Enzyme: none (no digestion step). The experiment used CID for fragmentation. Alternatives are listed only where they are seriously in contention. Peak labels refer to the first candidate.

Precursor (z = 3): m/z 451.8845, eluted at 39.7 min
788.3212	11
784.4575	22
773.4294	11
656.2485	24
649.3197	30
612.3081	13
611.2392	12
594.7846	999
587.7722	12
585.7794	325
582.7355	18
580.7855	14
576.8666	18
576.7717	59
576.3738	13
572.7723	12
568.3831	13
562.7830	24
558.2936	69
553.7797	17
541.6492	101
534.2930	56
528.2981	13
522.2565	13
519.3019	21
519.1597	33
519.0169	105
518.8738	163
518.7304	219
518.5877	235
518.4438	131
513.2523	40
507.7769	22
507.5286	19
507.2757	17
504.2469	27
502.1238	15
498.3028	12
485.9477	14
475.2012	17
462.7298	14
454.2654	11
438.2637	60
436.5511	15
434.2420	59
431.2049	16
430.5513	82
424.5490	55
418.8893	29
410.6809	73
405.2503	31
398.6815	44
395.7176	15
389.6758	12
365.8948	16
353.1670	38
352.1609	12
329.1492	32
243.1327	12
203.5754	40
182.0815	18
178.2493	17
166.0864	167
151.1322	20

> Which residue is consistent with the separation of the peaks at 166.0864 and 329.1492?
Difference 163.0628, in line with tyrosine (Y) (residue mass 163.0633).

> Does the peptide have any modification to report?
Yes. What should be reported: oxidation on M6.

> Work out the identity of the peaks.
166.0864 is y1, 329.1492 is y2, 558.2936 is y4, 353.1670 is y5²⁺, 410.6809 is y6²⁺, 475.2012 is y7²⁺, 405.2503 is b3, 534.2930 is b4, 649.3197 is b5, 398.6815 is b6²⁺, 462.7298 is b7²⁺, 513.2523 is b8²⁺, 594.7846 is b9²⁺, 389.6758 is b6-H2O²⁺, 504.2469 is b8-H2O²⁺, 585.7794 is b9-H2O²⁺, 430.5513 is precursor-CH4SO³⁺, 243.1327 is internal-LE

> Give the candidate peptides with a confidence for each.
KYLEDM(ox)KTYF
Assignment confidence: confident